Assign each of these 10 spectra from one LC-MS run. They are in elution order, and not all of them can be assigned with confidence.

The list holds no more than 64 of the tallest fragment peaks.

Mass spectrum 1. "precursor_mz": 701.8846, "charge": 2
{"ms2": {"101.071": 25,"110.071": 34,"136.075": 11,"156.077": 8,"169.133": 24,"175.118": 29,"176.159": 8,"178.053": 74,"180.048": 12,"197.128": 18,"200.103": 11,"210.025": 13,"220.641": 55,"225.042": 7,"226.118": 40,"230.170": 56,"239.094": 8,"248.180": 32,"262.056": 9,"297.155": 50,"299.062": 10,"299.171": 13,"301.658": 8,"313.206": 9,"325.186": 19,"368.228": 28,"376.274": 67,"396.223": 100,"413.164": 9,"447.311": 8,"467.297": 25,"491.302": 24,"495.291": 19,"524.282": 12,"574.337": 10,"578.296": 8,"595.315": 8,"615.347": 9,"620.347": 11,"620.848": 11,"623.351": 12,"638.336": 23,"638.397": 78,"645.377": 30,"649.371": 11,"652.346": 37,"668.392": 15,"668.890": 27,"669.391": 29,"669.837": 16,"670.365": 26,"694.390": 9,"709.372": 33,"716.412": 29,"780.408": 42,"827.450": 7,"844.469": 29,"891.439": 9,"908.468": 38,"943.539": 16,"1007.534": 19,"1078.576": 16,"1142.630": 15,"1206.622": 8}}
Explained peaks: 376.274: y1 +K[TMT6plex]; 491.302: y2 +D; 638.336: y3 +M[Oxidation]; 709.372: y4 +A; 780.408: y5 +A; 908.468: y6 +Q; 1007.534: y7 +V; 1078.576: y8 +A; 1206.622: y9 +Q; 652.346: y10++ +P; 197.128: b2 +VP; 325.186: b3 +Q; 396.223: b4 +A; 495.291: b5 +V; 623.351: b6 +Q; 694.390: b7 +A; 574.337: y3-CH4SO; 645.377: y4-CH4SO; 716.412: y5-CH4SO; 844.469: y6-CH4SO; 891.439: y6-NH3; 943.539: y7-CH4SO; 1142.630: y9-CH4SO; 620.347: y10-CH4SO++; 169.133: a2; 368.228: a4; 467.297: a5; 297.155: PQA internal; 299.171: QAV internal; 524.282: PQAVQ internal; 595.315: PQAVQA internal; 101.071: imm(Q); 230.170: whole tag; 620.848: y10-CH4SO++ iso1
Possible identities:
1) VPQAVQAAM[Oxidation]DK[TMT6plex], near certain, 99%
Modifications: oxidation on M9 and a TMT 6/10/11-plex tag on K11
Monoisotopic mass: 1401.7489 Da
Backbone bonds with an ion: 10 of 10
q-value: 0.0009
Protein match: Pyruvate:ferredoxin oxidoreductase (nifJ, A0ABX6NC80)
Residues: 239-249
Observed mass: 1401.755 Da

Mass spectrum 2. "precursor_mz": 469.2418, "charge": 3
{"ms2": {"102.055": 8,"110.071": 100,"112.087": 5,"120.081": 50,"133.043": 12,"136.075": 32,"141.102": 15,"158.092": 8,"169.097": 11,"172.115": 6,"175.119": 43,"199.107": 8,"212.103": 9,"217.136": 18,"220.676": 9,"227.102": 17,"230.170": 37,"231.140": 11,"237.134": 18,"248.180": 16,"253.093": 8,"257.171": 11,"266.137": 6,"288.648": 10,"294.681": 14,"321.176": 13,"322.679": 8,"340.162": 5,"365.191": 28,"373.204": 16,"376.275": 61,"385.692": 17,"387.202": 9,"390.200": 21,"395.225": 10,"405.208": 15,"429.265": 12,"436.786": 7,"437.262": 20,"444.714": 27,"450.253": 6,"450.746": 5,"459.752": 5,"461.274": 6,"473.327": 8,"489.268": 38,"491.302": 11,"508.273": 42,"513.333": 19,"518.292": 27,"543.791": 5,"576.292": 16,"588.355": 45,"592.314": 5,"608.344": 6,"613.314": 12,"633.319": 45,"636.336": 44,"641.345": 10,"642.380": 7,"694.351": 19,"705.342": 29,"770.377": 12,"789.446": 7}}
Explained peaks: 175.119: y1 +R; 405.208: y3 +TE; 518.292: y4 +I; 633.319: y5 +D; 770.377: y6 +H; 385.692: y6++; 390.200: b1 +[TMT6plex]-C[Carbamidomethyl]; 489.268: b2 +V; 636.336: b3 +F; 387.202: b4++ +H; 444.714: b5++ +D; 158.092: y1-NH3; 461.274: a2; 608.344: a3; 102.055: imm(E); 110.071: imm(H); 112.087: imm(R-NH3); 120.081: imm(F); 133.043: imm(C(cam)); 230.170: whole tag
Possible identities:
1) [TMT6plex]-C[Carbamidomethyl]VFHDITER, near certain, 99%
Modifications: a TMT 6/10/11-plex tag on the N-terminus and carbamidomethylation on C1
Monoisotopic mass: 1404.7023 Da
Backbone bonds with an ion: 7 of 8
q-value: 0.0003
Observed mass: 1404.704 Da

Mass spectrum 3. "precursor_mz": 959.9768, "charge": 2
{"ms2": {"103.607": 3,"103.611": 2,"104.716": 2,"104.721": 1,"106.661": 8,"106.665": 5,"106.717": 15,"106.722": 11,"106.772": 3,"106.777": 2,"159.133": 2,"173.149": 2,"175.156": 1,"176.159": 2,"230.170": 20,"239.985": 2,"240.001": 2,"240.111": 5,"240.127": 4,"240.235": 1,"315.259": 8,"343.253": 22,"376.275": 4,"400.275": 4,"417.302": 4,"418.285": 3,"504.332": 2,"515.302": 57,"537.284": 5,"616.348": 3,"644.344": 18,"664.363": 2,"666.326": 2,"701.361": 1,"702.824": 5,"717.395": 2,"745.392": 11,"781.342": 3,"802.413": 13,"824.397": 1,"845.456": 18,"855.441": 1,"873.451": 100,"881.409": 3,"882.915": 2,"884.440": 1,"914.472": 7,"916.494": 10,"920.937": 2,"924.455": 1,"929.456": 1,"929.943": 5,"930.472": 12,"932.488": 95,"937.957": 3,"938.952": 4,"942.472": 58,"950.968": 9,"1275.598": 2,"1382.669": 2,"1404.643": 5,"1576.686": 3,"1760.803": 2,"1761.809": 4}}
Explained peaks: -
Possible identities: none found
Observed mass: 1917.939 Da

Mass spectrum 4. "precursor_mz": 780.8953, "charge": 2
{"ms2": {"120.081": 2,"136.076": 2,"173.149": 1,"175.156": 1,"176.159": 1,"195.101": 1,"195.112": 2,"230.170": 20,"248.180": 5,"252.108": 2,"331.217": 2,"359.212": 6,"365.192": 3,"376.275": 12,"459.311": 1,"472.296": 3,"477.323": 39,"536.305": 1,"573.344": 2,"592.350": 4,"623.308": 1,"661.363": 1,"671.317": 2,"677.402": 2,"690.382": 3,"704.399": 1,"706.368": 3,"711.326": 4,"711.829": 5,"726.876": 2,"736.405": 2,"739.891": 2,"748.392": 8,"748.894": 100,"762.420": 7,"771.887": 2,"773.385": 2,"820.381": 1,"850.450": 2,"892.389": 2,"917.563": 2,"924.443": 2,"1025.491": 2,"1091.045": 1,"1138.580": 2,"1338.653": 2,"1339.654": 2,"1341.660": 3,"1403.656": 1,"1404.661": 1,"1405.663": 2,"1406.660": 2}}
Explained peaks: 376.275: y1 +K[TMT6plex]; 536.305: y2 +C[Carbamidomethyl]; 359.212: b1 +[TMT6plex]-E; 472.296: b2 +L; 573.344: b3 +T; 924.443: y5-CH4SO; 1025.491: y6-CH4SO; 1138.580: y7-CH4SO; 331.217: a1; 748.894: precursor-CH4SO++; 771.887: precursor-H2O++; 230.170: whole tag
Possible identities:
1) [TMT6plex]-ELTSW[Dioxidation]M[Oxidation]C[Carbamidomethyl]K[TMT6plex], toss-up, 40%
Observed mass: 1559.776 Da

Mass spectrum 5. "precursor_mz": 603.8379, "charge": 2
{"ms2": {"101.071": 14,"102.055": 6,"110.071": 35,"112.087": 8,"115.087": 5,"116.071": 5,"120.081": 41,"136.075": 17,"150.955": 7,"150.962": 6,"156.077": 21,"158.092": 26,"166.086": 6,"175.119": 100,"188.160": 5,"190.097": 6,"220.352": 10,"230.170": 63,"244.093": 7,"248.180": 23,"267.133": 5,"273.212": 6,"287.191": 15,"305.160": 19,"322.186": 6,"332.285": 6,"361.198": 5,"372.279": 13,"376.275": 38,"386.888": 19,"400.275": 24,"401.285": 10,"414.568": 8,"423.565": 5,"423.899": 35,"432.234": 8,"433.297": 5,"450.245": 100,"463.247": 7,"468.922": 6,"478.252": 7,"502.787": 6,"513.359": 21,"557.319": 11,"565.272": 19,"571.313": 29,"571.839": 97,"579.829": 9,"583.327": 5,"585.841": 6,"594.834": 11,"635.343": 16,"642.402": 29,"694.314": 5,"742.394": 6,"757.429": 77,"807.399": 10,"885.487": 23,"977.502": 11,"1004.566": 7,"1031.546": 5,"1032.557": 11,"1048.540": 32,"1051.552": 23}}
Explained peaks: 175.119: y1 +R; 322.186: y2 +F; 450.245: y3 +Q; 565.272: y4 +D; 694.314: y5 +E; 807.399: y6 +L; 287.191: b1 +[TMT6plex]-G; 400.275: b2 +I; 513.359: b3 +L; 642.402: b4 +E; 757.429: b5 +D; 885.487: b6 +Q; 1032.557: b7 +F; 158.092: y1-NH3; 305.160: y2-NH3; 432.234: y3-H2O; 372.279: a2; 1004.566: a7; 594.834: precursor-H2O++; 244.093: DQ internal; 101.071: imm(Q); 102.055: imm(E); 112.087: imm(R-NH3); 120.081: imm(F); 230.170: whole tag
Possible identities:
1) [TMT6plex]-GILEDQFR, near certain, 99%
Modifications: a TMT 6/10/11-plex tag on the N-terminus
Monoisotopic mass: 1205.6607 Da
Backbone bonds with an ion: 7 of 7
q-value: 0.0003
Protein match: Small ribosomal subunit protein uS4 (rpsD, A0A6P1ZCP6)
Residues: 68-75
Observed mass: 1205.661 Da

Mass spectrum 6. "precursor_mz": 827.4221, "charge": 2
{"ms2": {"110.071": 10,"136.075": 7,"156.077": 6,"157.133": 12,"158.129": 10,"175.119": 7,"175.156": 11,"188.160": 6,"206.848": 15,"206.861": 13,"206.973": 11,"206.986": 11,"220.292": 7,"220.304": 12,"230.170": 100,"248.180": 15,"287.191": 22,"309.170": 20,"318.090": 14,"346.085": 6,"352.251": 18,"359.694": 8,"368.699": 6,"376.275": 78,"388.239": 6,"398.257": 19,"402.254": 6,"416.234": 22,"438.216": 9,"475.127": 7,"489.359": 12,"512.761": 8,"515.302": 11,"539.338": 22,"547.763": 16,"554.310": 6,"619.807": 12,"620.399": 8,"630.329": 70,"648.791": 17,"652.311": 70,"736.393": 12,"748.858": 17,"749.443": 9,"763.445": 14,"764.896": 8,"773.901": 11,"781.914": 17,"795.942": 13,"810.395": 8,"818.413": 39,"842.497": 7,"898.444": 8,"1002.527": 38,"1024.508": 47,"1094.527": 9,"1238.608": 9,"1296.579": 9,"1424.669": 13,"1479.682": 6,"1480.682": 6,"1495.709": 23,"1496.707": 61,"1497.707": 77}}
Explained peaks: 376.275: y1 +K[TMT6plex]; 539.338: y2 +Y; 842.497: y5 +GFV; 1002.527: y6 +C[Carbamidomethyl]; 1238.608: y8 +VD[Cation:Na]; 619.807: y8++; 287.191: b1 +[TMT6plex]-G; 416.234: b2 +E; 515.302: b3 +V; 652.311: b4 +D[Cation:Na]; 620.399: y3-H2O; 388.239: a2; 818.413: precursor-H2O++; 136.075: imm(Y); 230.170: whole tag
Possible identities:
1) [TMT6plex]-GEVDC[Carbamidomethyl]GFVYK[TMT6plex], carrying a sodium ion in place of a proton (+21.982 Da) at an undetermined site, very likely, 90%
Protein match: Molybdate ABC transporter substrate-binding protein (modA, A0A6P1ZHP4)
Residues: 183-192
Observed mass: 1652.830 Da

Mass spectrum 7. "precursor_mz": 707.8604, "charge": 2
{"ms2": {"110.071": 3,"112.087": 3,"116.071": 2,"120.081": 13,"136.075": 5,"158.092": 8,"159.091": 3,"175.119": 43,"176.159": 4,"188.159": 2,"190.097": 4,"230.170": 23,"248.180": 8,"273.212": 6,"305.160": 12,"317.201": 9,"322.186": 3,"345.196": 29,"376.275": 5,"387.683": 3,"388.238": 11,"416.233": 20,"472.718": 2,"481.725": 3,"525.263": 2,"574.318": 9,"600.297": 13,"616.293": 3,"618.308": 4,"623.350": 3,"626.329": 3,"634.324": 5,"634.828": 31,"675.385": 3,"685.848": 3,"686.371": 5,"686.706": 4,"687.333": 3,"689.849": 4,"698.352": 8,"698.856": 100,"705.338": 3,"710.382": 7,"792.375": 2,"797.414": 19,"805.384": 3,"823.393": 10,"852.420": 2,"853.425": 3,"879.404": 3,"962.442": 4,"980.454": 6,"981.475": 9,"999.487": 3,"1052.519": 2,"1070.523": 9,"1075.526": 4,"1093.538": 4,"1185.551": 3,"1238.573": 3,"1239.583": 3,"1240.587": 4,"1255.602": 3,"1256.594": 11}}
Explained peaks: 175.119: y1 +R; 322.186: y2 +F; 623.350: y5 +STL; 710.382: y6 +S; 797.414: y7 +S; 999.487: y8 +W[Oxidation]; 1070.523: y9 +A; 345.196: b1 +[TMT6plex]-D; 416.233: b2 +A; 618.308: b3 +W[Oxidation]; 705.338: b4 +S; 792.375: b5 +S; 879.404: b6 +S; 980.454: b7 +T; 1093.538: b8 +L; 158.092: y1-NH3; 305.160: y2-NH3; 981.475: y8-H2O; 1052.519: y9-H2O; 600.297: b3-H2O; 687.333: b4-H2O; 962.442: b7-H2O; 1075.526: b8-H2O; 317.201: a1; 388.238: a2; 698.856: precursor-H2O++; 112.087: imm(R-NH3); 120.081: imm(F); 159.091: imm(W); 230.170: whole tag
Possible identities:
1) [TMT6plex]-DAW[Oxidation]SSSTLFR, very likely, 90%
Modifications: a TMT 6/10/11-plex tag on the N-terminus and oxidation on W3
Monoisotopic mass: 1413.7091 Da
Backbone bonds with an ion: 9 of 9
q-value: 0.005
Protein match: Periplasmic [NiFe] hydrogenase large subunit (DQK91_07035, A0A6P1ZIP9)
Residues: 37-46
Observed mass: 1413.706 Da

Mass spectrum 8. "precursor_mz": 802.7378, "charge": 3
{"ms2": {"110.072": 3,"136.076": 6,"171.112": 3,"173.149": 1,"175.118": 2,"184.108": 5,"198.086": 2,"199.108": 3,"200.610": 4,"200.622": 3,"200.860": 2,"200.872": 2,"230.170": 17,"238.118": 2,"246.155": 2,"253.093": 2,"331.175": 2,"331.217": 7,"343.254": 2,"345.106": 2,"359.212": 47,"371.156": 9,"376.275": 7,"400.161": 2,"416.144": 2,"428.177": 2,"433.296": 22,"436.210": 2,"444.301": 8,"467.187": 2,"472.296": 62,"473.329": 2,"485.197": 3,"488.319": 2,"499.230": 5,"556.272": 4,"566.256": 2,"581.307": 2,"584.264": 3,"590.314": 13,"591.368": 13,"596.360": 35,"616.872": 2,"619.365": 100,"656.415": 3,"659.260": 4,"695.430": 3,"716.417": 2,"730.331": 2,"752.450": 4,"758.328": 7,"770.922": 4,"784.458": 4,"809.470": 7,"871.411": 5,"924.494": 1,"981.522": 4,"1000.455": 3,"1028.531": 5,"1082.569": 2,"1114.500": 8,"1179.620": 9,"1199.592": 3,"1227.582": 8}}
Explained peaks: 376.275: y1 +K[TMT6plex]; 433.296: y2 +G; 596.360: y3 +Y; 695.430: y4 +V; 752.450: y5 +G; 809.470: y6 +G; 924.494: y7 +D; 981.522: y8 +G; 1082.569: y9 +T; 1179.620: y10 +P; 590.314: y10++; 253.093: b2 +HD; 400.161: b3 +F; 499.230: b4 +V; 659.260: b5 +C[Carbamidomethyl]; 758.328: b6 +V; 871.411: b7 +I; 436.210: b7++; 1000.455: b8 +E; 1114.500: b10 +GG; 1227.582: b11 +L; 581.307: y10-H2O++; 730.331: a6; 1199.592: a11; 371.156: PTGD internal; 428.177: PTGDG internal; 485.197: PTGDGG internal; 110.072: imm(H); 136.076: imm(Y); 230.170: whole tag
Possible identities:
1) HDFVC[Carbamidomethyl]VIEGGLPTGDGGVYGK[TMT6plex], near certain, 99%
Modifications: carbamidomethylation on C5 and a TMT 6/10/11-plex tag on K21
Monoisotopic mass: 2405.1888 Da
Backbone bonds with an ion: 18 of 20
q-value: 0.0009
Protein match: cytochrome-c3 hydrogenase (DQK91_07030, A0A6P1ZIM3)
Residues: 116-136
Observed mass: 2405.192 Da

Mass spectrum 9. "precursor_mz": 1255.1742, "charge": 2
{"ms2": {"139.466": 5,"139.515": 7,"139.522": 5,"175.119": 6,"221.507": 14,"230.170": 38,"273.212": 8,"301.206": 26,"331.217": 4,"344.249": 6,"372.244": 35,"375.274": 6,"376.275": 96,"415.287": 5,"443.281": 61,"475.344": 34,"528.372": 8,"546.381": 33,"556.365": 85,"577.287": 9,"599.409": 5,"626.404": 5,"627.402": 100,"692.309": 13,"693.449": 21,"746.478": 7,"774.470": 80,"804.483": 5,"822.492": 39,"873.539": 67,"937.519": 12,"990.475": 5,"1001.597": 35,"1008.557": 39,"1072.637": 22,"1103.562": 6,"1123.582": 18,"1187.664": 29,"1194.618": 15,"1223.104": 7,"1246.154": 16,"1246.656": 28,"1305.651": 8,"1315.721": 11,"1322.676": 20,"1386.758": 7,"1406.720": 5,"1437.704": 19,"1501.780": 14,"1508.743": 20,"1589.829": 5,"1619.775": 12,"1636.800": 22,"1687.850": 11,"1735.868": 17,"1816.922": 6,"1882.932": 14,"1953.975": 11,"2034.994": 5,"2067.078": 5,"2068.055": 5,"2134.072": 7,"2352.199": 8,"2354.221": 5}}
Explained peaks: 376.275: y1 +K[TMT6plex]; 475.344: y2 +V; 546.381: y3 +A; 693.449: y4 +F; 822.492: y5 +E; 937.519: y6 +D; 1008.557: y7 +A; 1123.582: y8 +D; 1194.618: y9 +A; 1322.676: y10 +Q; 1437.704: y11 +D; 1508.743: y12 +A; 1636.800: y13 +Q; 1735.868: y14 +V; 1882.932: y15 +F; 1953.975: y16 +A; 301.206: b1 +[TMT6plex]-A; 372.244: b2 +A; 443.281: b3 +A; 556.365: b4 +L; 627.402: b5 +A; 774.470: b6 +F; 873.539: b7 +V; 1001.597: b8 +Q; 1072.637: b9 +A; 1187.664: b10 +D; 1315.721: b11 +Q; 1386.758: b12 +A; 1501.780: b13 +D; 1687.850: b15 +AD; 2034.994: b18 +EFA; 2134.072: b19 +V; 528.372: y3-H2O; 804.483: y5-H2O; 1305.651: y10-NH3; 1619.775: y13-NH3; 273.212: a1; 344.249: a2; 415.287: a3; 599.409: a5; 746.478: a6; 1246.154: precursor-H2O++; 1246.656: precursor-NH3++; 230.170: whole tag
Possible identities:
1) [TMT6plex]-AAALAFVQADQADADEFAVK[TMT6plex], near certain, 99%
Modifications: a TMT 6/10/11-plex tag on the N-terminus and a TMT 6/10/11-plex tag on K20
Monoisotopic mass: 2508.3266 Da
Backbone bonds with an ion: 19 of 19
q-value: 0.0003
Protein match: aminomethyltransferase (gcvT, A0A6P1ZJM9)
Residues: 319-338
Observed mass: 2508.334 Da

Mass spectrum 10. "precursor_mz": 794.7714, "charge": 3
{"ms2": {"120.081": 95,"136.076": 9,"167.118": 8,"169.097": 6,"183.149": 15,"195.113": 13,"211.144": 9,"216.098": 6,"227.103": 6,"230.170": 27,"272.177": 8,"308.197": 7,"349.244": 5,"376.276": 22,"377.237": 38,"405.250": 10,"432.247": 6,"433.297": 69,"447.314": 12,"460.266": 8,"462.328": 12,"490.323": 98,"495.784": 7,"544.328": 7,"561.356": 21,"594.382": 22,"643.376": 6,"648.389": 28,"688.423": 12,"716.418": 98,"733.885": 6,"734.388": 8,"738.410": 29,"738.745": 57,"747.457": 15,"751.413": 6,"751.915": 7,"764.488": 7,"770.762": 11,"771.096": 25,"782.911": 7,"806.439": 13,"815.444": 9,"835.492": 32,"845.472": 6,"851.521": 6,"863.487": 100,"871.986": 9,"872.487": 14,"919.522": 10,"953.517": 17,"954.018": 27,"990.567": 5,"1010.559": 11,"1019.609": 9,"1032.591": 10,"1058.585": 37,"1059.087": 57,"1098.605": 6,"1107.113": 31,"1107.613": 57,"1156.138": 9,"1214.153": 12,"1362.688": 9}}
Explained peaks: 376.276: y1 +K[TMT6plex]; 447.314: y2 +A; 594.382: y3 +F; 764.488: y5 +GI; 851.521: y6 +S; 1019.609: y8 +PA; 643.376: b3 +[TMT6plex]-WIN; 806.439: b4 +Y; 919.522: b5 +L; 990.567: b6 +A; 1362.688: b10; 747.457: y5-NH3; 120.081: imm(F); 136.076: imm(Y); 230.170: whole tag
Possible identities:
1) [TMT6plex]-WINYLAADDAPASGIFAK[TMT6plex] isolated at M+1, near certain, 99%
Modifications: a TMT 6/10/11-plex tag on the N-terminus and a TMT 6/10/11-plex tag on K18
Monoisotopic mass: 2380.2833 Da
Backbone bonds with an ion: 10 of 17
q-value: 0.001
Protein match: Glycosyltransferase family 2 protein (DQK91_07770, A0A6P1ZHG8)
Residues: 91-108
Observed mass: 2381.292 Da (M+1 peak)

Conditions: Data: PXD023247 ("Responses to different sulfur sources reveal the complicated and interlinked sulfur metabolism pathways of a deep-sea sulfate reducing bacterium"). Sample source (organism): Oceanidesulfovibrio marinus. Conditions of this sample: run type: fraction series; strain: CS1; material: cells. Digestion of the proteins employed trypsin. Recorded with HCD fragmentation (instrument: Q Exactive Plus).